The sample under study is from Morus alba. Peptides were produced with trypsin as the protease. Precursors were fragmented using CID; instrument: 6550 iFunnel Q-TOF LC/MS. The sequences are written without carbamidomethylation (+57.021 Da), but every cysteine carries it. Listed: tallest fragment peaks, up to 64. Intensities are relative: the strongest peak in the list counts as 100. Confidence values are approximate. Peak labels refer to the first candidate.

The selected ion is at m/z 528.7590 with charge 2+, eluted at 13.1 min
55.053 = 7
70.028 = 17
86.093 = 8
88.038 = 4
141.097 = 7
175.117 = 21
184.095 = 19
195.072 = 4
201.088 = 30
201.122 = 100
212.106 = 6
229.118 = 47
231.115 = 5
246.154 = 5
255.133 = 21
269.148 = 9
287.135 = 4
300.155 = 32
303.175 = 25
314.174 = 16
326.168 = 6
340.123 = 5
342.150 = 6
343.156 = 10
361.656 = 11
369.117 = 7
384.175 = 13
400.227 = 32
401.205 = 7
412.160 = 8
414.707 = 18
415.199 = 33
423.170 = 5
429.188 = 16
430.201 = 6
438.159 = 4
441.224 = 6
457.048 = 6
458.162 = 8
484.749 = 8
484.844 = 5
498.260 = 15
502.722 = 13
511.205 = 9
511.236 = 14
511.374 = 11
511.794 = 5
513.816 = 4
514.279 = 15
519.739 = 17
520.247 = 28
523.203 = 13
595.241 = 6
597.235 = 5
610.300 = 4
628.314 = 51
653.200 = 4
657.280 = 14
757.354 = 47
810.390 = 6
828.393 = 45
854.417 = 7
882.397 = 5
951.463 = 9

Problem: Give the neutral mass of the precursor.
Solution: From (m/z − 1.00728) × 2 we get 1055.503 Da.

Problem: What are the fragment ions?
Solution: y1 = 175.117, y2 = 246.154, y3 = 303.175, y4 = 400.227, y5 = 514.279, y6 = 628.314, y7 = 757.354, y8 = 828.393, y8 2+ = 414.707, b2 = 229.118, b3 = 300.155, b6 = 657.280, b9 = 882.397, y8-H2O = 810.390, a1 = 88.038, a2 = 201.122, precursor-NH3 2+ = 520.247, internal-AE = 201.088

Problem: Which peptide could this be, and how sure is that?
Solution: DLAENNPGAR
P(correct): 0.99

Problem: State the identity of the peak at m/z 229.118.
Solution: m/z: 229.118 | Ion: b2 | Description: the first 2 residues (DL), charge 1+

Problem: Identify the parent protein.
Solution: Chalcone synthase 3 (CHS3, A0A0M3STX2), residues 182 to 191; it is shared, with other genes numbering 4.

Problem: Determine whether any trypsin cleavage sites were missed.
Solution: Zero.